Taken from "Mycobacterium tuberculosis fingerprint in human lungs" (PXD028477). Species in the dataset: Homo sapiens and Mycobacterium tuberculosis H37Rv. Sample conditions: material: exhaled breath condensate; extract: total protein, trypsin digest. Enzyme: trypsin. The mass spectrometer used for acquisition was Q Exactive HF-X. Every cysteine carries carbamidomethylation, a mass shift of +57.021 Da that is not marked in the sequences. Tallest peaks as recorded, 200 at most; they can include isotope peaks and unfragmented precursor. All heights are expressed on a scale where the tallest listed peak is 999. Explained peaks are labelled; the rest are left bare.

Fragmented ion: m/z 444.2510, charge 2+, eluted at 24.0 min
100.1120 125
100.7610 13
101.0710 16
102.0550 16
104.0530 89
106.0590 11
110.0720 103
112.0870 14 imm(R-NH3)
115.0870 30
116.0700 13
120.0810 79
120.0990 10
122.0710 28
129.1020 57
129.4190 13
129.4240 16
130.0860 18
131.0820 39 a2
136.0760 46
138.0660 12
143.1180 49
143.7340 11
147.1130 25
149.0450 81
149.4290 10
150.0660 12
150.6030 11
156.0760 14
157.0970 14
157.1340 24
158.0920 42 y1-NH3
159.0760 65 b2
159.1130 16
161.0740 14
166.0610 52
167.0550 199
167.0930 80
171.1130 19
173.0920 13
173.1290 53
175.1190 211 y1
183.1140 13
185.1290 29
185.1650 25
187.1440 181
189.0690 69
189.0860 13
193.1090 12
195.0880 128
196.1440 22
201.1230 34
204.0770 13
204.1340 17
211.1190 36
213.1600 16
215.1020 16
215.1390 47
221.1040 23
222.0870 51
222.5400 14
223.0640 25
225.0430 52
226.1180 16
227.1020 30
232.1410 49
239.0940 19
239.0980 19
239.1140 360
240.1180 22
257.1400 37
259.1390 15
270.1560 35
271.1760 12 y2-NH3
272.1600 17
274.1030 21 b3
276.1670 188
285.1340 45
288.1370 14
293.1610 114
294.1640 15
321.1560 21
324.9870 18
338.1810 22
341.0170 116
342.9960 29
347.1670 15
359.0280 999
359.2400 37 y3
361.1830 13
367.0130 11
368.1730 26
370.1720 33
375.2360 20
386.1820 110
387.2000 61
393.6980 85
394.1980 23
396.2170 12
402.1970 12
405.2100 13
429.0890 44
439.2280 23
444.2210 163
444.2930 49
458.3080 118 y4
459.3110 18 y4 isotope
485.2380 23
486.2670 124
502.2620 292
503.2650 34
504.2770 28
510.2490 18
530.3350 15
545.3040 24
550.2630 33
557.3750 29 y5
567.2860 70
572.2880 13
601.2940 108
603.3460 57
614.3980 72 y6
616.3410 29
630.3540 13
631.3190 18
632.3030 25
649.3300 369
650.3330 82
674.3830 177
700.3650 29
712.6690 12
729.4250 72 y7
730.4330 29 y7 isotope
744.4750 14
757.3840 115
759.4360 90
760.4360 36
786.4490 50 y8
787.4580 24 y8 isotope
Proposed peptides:
1) TGN[+0.9840]GVVALR, probability 90%
Modified residues: deamidation on N3
Chemical formula: C37H66N12O13
Theoretical neutral mass: 886.4872 Da
Precursor mass error: +0.2 ppm
Intensity explained: 11%
Bond coverage: 7 of 8
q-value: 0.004
Order not fixed by the main ion series: A7-L8